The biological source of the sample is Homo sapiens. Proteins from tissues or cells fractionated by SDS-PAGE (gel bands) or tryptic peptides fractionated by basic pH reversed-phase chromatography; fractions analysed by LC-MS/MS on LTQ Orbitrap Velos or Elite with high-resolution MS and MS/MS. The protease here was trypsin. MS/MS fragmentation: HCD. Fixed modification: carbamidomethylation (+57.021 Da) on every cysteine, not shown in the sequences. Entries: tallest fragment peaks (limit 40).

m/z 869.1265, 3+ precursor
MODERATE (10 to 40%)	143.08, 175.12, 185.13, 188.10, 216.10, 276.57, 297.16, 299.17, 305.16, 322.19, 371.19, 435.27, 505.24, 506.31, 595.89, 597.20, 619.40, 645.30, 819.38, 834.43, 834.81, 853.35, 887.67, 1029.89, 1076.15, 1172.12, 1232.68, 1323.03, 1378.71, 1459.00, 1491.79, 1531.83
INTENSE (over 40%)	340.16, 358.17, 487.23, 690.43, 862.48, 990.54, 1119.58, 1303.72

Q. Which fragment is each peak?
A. y1 = 175.12 | y2 = 322.19 | y3 = 435.27 | y4 = 506.31 | y5 = 619.40 | y6 = 690.43 | y8 = 862.48 | y9 = 990.54 | y10 = 1119.58 | b1 = 143.08 | b3 = 358.17 | b4 = 505.24 | y2-NH3 = 305.16 | b3-H2O = 340.16 | b4-H2O = 487.23 | b6-H2O = 645.30 | internal-AL = 185.13 | internal-NT-CO = 188.10 | internal-NT = 216.10 | internal-LAN = 299.17 | internal-LEQ = 371.19

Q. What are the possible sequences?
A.
1. (+43.01)-VNTFSALANIDLALEQGDALALFR, 0.99

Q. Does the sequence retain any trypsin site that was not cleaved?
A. Count: 0.